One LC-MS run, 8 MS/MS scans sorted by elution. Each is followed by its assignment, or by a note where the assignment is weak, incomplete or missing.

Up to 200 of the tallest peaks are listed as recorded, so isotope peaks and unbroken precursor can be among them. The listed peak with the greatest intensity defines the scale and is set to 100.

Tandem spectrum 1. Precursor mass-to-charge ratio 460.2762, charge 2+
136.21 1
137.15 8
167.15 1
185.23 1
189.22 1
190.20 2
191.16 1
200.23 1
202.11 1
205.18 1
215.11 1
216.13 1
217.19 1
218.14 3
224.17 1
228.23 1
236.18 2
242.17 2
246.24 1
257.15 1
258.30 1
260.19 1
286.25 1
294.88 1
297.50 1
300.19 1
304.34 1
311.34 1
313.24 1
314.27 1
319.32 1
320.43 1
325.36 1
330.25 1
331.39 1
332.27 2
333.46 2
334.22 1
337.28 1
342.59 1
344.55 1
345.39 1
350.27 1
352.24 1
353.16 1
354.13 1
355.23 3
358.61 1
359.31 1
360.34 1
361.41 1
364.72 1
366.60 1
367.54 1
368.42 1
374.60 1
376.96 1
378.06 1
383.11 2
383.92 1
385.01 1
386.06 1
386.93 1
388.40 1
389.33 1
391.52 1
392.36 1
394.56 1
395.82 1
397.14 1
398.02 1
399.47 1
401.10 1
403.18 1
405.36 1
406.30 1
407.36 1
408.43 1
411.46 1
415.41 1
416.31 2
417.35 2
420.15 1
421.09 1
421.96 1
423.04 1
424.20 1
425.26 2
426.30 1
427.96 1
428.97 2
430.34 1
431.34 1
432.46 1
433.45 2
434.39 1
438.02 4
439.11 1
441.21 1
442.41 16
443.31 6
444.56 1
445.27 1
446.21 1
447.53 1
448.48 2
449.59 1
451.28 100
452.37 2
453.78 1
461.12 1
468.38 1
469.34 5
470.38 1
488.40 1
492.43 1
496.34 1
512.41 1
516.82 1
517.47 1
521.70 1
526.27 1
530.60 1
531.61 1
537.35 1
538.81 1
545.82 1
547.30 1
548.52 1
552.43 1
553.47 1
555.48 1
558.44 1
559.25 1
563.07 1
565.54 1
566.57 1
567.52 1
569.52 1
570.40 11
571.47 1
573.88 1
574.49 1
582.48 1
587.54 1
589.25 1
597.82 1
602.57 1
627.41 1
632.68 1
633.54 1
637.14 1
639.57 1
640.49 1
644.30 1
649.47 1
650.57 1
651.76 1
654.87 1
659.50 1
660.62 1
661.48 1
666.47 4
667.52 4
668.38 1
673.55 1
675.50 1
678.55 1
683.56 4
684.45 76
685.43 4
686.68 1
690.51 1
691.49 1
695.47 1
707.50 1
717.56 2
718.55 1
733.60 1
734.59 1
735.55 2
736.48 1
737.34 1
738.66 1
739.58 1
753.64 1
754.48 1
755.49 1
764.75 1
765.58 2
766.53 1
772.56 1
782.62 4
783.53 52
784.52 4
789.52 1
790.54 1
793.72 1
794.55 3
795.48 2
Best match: K[+8.0142]VNTNLGR[+10.0083] (0.99)
Mods: a heavy SILAC label on K1 and a heavy SILAC label on R8
Chemical formula: C25[13C]12H68N8[15N]6O12
Precursor neutral mass: 918.538 Da
Fragment assignments:
355.23	y3
469.34	y4
570.40	y5
684.45	y6
783.53	y7
236.18	b2
666.47	y6-H2O
218.14	b2-H2O
332.27	b3-H2O
433.45	b4-H2O
470.38	y4 iso1
571.47	y5 iso1
685.43	y6 iso1
784.52	y7 iso1

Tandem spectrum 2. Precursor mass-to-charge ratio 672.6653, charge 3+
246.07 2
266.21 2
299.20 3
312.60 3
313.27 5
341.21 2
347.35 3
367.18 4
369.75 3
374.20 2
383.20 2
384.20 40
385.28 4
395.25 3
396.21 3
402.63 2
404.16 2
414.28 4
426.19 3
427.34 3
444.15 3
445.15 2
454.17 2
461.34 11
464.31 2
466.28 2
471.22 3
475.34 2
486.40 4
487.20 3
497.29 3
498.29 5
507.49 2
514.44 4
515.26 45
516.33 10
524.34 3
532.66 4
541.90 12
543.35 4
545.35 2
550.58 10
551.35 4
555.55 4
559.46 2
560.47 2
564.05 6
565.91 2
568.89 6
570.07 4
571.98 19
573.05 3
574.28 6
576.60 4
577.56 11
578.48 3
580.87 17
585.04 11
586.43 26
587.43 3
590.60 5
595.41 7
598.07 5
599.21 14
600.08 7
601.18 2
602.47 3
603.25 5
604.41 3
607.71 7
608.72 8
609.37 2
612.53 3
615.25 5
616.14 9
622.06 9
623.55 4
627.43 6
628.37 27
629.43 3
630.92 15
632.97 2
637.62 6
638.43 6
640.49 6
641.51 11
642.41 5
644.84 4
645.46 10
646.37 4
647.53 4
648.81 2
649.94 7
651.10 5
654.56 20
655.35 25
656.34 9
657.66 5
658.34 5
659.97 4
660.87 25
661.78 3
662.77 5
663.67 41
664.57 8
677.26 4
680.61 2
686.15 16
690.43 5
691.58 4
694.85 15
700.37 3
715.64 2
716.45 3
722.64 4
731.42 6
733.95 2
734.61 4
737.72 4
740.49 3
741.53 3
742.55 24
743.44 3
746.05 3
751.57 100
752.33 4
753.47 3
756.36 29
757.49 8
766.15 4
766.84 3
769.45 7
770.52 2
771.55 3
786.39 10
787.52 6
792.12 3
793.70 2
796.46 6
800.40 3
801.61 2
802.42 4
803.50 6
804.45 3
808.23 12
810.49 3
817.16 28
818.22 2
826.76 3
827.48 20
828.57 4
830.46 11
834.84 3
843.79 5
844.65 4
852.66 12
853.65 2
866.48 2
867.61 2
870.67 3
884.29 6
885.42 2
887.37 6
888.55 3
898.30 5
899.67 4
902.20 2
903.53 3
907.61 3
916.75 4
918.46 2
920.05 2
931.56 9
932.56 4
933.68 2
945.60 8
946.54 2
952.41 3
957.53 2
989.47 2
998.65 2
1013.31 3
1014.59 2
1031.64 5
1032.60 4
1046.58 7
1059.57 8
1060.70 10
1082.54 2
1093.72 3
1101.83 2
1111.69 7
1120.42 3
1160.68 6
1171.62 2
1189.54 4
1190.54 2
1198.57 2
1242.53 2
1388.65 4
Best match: LSNGNTAGATGSSAAQIMAQR[+10.0083] (0.99)
Mods: a heavy SILAC label on R21
Chemical formula: C73[13C]6H136N24[15N]4O31S
Precursor neutral mass: 2014.974 Da
Fragment assignments:
313.27	y2
384.20	y3
515.26	y4
628.37	y5
756.36	y6
827.48	y7
616.14	y12 2+
658.34	b7
786.39	b9
887.37	b10
1189.54	b14
630.92	b15 2+
1388.65	b16
694.85	b16 2+
751.57	b17 2+
817.16	b18 2+
852.66	b19 2+
586.43	b14-H2O 2+
622.06	b15-H2O 2+
742.55	b17-H2O 2+
385.28	y3 iso1
629.43	y5 iso1
757.49	y6 iso1
787.52	b9 iso1
828.57	y7 iso1
888.55	b10 iso1
1190.54	b14 iso1

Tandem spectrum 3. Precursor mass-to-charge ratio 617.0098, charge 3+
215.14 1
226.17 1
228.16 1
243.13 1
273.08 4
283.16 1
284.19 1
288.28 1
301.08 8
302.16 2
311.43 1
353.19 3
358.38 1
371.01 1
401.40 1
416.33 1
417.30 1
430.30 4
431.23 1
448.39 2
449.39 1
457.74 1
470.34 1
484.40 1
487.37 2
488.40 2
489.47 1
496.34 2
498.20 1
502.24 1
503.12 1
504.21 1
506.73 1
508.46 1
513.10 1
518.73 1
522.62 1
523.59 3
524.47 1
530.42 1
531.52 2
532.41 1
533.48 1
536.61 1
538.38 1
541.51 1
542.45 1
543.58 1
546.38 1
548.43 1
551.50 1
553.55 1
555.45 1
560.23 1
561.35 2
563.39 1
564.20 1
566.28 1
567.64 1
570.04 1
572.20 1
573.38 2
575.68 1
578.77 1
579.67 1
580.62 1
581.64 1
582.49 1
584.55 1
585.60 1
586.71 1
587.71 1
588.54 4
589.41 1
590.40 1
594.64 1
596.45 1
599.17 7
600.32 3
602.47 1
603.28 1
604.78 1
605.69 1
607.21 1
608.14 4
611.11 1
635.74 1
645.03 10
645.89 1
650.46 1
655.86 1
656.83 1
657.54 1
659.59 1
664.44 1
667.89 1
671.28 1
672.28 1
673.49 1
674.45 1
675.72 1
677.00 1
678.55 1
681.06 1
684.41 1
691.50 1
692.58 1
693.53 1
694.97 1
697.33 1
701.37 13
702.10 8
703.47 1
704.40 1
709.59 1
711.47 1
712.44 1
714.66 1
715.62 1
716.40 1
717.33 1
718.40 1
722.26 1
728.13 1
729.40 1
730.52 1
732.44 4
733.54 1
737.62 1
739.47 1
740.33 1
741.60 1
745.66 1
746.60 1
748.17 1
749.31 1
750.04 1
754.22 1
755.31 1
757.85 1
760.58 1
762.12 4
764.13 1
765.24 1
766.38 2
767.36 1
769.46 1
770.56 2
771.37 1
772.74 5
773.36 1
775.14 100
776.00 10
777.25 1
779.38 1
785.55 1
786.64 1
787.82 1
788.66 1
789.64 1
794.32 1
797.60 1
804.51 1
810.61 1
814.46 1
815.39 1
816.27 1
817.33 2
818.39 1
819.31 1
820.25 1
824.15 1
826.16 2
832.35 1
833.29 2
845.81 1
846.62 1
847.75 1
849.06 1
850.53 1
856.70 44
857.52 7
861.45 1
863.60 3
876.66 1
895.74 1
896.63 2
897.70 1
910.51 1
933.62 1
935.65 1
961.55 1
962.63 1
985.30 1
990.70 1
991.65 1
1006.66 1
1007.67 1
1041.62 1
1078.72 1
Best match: HYFILNFPQR[+10.0083]PGALR[+10.0083] (0.99)
Mods: a heavy SILAC label on R10 and a heavy SILAC label on R15
Chemical formula: C75[13C]12H129N17[15N]8O19
Precursor neutral mass: 1848.008 Da
Fragment assignments:
523.59	y5
588.54	y10 2+
645.03	y11 2+
701.37	y12 2+
775.14	y13 2+
856.70	y14 2+
301.08	b2
448.39	b3
430.30	b3-H2O
770.56	b6-H2O
431.23	b3-H2O iso1
449.39	b3 iso1
524.47	y5 iso1
771.37	b6-H2O iso1

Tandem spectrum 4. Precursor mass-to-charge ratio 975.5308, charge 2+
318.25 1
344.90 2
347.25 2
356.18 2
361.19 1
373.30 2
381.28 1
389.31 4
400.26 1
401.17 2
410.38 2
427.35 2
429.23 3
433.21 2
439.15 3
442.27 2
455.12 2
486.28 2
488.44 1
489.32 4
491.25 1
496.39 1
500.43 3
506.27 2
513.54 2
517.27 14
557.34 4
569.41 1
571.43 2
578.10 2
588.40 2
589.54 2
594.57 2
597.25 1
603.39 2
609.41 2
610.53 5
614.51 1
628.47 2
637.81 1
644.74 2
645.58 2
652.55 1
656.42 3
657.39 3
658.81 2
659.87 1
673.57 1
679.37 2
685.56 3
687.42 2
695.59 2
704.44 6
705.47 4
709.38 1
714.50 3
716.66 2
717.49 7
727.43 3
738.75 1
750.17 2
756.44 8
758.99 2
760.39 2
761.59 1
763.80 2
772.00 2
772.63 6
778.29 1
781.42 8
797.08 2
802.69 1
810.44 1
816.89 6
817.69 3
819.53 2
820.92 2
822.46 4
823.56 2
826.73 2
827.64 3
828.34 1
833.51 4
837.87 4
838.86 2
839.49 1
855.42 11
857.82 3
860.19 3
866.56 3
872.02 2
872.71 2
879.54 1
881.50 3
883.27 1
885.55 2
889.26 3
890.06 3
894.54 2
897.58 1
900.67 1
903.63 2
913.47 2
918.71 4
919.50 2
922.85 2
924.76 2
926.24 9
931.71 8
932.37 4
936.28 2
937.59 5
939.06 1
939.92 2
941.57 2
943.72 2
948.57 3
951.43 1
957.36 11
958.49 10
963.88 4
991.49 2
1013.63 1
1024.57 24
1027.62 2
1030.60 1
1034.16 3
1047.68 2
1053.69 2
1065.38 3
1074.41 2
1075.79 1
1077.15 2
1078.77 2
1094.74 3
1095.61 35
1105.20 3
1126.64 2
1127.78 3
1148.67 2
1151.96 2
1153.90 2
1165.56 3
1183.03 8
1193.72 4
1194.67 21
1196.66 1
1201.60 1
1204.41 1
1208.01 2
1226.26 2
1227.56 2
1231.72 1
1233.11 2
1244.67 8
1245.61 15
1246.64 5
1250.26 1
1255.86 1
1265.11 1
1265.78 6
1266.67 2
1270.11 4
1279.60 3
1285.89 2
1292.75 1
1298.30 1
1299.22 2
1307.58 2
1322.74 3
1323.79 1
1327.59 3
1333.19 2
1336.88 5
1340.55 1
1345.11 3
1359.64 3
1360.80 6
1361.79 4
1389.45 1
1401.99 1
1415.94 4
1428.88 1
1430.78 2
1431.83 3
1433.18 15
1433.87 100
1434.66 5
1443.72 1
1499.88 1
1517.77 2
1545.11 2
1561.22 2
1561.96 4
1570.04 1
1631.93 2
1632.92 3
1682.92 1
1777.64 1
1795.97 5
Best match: FAVAQPAAVASNNVNDLIK[+8.0142] (0.99)
Mods: a heavy SILAC label on K19
Chemical formula: C80[13C]6H140N22[15N]2O27
Precursor neutral mass: 1949.047 Da
Fragment assignments:
610.53	y5
937.59	y8
1024.57	y9
1095.61	y10
1194.67	y11
1265.78	y12
1433.87	y14
1561.96	y15
781.42	y15 2+
1632.92	y16
389.31	b4
517.27	b5
756.44	b8
855.42	b9
1795.97	b18
1322.74	b14-H2O
489.32	a5
1266.67	y12 iso1

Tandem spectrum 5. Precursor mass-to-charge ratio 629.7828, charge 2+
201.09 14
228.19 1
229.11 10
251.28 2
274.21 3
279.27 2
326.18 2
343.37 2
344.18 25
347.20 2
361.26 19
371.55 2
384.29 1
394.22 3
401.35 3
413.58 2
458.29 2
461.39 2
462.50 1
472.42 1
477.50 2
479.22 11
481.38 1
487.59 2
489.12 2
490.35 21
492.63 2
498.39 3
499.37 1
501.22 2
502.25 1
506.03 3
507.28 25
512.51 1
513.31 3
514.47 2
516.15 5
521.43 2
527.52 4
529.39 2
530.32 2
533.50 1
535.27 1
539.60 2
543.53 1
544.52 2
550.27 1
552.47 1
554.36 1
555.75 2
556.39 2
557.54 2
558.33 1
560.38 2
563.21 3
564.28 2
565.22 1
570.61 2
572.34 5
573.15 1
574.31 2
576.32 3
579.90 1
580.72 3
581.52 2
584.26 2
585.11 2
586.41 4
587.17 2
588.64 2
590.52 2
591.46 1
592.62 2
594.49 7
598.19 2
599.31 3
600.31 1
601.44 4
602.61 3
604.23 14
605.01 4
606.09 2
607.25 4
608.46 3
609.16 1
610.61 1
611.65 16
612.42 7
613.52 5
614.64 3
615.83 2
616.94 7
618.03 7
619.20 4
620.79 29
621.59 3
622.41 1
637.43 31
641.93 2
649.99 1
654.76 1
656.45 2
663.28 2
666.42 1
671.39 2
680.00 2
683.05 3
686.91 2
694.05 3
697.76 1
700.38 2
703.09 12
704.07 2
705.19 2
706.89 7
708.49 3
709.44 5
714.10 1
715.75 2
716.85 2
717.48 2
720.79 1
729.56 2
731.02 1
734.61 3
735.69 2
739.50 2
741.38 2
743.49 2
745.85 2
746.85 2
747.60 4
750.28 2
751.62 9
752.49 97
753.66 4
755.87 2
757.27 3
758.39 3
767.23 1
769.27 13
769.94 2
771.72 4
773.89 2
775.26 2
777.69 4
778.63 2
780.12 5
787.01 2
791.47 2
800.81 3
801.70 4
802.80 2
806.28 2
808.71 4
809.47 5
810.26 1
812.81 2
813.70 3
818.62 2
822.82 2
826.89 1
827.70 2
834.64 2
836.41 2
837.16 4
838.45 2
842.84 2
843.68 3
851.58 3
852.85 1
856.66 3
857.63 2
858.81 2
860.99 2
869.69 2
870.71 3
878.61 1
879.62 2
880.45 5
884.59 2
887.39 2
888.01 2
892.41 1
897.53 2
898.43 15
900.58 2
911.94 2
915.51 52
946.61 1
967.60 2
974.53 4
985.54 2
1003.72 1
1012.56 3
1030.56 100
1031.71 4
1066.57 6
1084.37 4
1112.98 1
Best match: N[+0.9840]LDYDFESVR (0.99)
Mods: deamidation on N1
Chemical formula: C55H79N13O21
Precursor neutral mass: 1257.551 Da
Fragment assignments:
274.21	y2
361.26	y3
490.35	y4
637.43	y5
752.49	y6
915.51	y7
1030.56	y8
229.11	b2
344.18	b3
507.28	b4
769.27	b6
898.43	b7
604.23	b5-H2O
880.45	b7-H2O
1066.57	b9-H2O
201.09	a2
479.22	a4
620.79	precursor-H2O 2+
753.66	y6 iso1
1031.71	y8 iso1

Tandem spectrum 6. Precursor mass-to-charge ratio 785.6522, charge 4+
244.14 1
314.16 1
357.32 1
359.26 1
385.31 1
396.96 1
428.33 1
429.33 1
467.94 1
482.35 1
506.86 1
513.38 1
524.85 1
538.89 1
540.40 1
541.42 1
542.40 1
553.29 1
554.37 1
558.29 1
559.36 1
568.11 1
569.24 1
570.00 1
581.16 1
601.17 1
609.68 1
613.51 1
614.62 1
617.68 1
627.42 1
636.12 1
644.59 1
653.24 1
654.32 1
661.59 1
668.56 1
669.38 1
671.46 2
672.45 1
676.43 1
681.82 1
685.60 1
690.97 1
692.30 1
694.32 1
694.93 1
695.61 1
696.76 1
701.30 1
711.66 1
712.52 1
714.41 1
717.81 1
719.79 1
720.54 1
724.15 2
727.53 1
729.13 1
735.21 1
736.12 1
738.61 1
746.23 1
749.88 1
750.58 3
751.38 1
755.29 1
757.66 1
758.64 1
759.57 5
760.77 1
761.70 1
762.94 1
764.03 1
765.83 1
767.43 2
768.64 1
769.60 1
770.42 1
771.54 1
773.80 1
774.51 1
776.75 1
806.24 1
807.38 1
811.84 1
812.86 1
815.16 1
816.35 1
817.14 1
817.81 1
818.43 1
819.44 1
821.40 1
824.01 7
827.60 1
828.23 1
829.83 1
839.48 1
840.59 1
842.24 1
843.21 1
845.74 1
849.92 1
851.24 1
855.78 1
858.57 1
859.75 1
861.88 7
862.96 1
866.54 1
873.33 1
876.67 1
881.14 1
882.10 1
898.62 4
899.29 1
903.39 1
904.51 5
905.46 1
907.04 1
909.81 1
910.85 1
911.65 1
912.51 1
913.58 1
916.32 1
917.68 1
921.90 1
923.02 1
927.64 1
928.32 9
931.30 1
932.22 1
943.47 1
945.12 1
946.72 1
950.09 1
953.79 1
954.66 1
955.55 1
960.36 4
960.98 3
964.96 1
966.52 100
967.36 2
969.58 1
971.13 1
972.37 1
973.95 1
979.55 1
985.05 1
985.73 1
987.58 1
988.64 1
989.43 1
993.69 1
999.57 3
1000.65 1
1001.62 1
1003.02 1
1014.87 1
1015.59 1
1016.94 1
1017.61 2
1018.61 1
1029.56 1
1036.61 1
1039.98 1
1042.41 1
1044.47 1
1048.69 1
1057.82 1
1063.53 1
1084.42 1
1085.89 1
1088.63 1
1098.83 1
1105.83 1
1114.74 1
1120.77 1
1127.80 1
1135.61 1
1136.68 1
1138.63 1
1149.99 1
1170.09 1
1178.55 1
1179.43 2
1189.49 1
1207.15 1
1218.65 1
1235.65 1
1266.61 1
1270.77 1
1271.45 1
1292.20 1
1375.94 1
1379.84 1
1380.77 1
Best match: [+57.0215]-SVDAQIIGEHGDTELPVWSHANIAGQPLK (0.25)
Precursor neutral mass: 3138.580 Da
Fragment assignments:
759.57	y14 2+
824.01	y23 3+
904.51	y25 3+
966.52	y27 3+
999.57	y28 3+
960.98	b27 3+
750.58	y14-H2O 2+

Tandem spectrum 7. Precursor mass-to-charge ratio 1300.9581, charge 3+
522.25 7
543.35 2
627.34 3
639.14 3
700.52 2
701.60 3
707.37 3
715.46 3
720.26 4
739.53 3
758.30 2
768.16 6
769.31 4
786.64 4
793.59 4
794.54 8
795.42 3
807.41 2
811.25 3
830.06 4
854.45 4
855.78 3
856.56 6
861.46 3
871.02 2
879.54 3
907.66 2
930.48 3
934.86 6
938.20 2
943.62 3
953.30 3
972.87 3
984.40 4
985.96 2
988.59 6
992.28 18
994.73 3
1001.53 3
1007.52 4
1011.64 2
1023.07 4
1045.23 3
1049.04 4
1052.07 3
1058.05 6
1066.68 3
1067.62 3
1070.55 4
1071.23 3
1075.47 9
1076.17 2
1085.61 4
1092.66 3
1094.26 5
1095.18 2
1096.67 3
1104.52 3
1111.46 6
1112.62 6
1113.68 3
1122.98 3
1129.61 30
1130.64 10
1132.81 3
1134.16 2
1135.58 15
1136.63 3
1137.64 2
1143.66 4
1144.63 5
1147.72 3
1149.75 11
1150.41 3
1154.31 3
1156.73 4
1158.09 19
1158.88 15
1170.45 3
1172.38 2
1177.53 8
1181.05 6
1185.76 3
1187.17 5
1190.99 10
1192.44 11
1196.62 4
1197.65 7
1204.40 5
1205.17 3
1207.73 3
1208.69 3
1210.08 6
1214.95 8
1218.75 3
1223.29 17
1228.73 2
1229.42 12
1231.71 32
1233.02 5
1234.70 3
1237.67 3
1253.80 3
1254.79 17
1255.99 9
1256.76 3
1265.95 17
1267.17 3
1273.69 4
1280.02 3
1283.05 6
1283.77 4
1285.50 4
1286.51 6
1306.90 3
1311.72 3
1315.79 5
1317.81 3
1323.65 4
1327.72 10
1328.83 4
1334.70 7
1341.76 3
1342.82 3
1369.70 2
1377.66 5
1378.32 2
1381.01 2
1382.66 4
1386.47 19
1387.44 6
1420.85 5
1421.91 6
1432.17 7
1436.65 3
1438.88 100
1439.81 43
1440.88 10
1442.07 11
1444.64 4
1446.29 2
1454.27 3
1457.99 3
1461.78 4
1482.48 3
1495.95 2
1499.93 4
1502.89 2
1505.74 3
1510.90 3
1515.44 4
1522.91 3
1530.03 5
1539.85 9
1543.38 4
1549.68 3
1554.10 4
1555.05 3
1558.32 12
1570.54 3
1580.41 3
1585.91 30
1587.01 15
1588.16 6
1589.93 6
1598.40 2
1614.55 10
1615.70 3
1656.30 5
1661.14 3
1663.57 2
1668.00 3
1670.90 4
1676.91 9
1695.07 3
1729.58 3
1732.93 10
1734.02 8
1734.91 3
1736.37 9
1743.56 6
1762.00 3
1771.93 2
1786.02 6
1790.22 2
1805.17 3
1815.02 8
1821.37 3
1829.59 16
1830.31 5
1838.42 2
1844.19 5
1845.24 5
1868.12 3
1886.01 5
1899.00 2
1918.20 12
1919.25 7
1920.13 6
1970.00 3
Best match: SQDVNELSKQPTPDKAEDNAFFPSPYSLSQYTAPK at M+1 (0.35) or SQDVNELSKQPTPDKAEDN[+0.9840]AFFPSPYSLSQYTAPK (0.20)
The 1 Da shift has two readings: isotope or deamidation.
Precursor neutral mass: 3899.852 Da (M+1 peak)
Fragment assignments for the first candidate:
794.54	y7
907.66	y8
994.73	y9
1254.79	y11
1341.76	y12
1438.88	y13
1585.91	y14
1732.93	y15
1918.20	y17
1386.47	y25 2+
1614.55	y29 2+
1190.99	y32 3+
1001.53	b9
1129.61	b10
1327.72	b12
1539.85	b14
1668.00	b15
1868.12	b17
992.28	b18 2+
1231.71	b22 2+
795.42	y7 iso1
1130.64	b10 iso1
1328.83	b12 iso1
1342.82	y12 iso1
1439.81	y13 iso1
1587.01	y14 iso1
1734.02	y15 iso1
1919.25	y17 iso1

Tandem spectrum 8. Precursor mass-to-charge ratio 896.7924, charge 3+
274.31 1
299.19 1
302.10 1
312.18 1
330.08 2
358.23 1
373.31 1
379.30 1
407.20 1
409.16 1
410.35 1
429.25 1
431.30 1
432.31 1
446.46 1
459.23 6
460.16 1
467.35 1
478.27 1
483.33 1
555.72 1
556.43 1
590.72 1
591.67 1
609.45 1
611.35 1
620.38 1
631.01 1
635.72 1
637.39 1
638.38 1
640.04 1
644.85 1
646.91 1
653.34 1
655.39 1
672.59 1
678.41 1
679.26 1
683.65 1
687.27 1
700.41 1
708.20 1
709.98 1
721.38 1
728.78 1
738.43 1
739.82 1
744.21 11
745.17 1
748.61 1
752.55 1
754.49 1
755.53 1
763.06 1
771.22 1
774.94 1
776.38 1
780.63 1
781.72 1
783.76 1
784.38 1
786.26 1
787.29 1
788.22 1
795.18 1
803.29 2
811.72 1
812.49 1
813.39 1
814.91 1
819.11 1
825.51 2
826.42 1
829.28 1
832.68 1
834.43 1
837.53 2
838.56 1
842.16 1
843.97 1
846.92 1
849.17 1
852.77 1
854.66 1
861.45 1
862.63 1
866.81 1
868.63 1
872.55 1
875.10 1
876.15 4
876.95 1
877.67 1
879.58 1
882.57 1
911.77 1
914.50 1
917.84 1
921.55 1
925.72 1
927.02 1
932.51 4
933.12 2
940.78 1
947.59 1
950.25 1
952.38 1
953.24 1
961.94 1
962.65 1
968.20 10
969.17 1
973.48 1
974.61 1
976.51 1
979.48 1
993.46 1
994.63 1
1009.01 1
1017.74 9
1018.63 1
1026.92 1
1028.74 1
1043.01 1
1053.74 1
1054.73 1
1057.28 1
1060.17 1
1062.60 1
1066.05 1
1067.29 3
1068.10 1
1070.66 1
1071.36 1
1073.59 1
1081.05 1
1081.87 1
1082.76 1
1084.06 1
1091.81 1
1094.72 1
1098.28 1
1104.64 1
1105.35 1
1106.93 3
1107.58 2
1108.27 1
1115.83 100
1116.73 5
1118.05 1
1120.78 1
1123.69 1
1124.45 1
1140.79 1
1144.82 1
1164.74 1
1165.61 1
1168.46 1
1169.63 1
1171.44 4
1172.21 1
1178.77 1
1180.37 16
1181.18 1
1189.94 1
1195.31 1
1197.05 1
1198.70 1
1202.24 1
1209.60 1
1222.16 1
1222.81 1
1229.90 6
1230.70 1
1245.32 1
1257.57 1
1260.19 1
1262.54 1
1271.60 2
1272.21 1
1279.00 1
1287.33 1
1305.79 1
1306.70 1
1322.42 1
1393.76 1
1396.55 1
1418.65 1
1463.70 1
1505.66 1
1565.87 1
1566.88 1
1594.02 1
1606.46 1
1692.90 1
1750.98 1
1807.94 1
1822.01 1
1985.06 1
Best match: [+26.0157]-FGVEPVVAINAFIHDTDAEVEYVK (0.85)
Mods: an acetaldehyde adduct on the N-terminus
Precursor neutral mass: 2687.355 Da
Fragment assignments:
876.15	y15 2+
932.51	y16 2+
968.20	y17 2+
1115.83	y20 2+
744.21	y20 3+
1180.37	y21 2+
1229.90	y22 2+
330.08	b3
459.23	b4
1017.74	y18 2+ or b19-H2O 2+
460.16	b4 iso1

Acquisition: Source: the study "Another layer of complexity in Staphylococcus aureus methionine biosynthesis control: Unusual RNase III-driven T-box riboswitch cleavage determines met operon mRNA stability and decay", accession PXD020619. The sample was obtained from Staphylococcus aureus subsp. aureus str. Newman. The enzyme used for digestion was trypsin. Fragmented by CID. Low-resolution MS/MS; allow 0.5 m/z on fragment masses.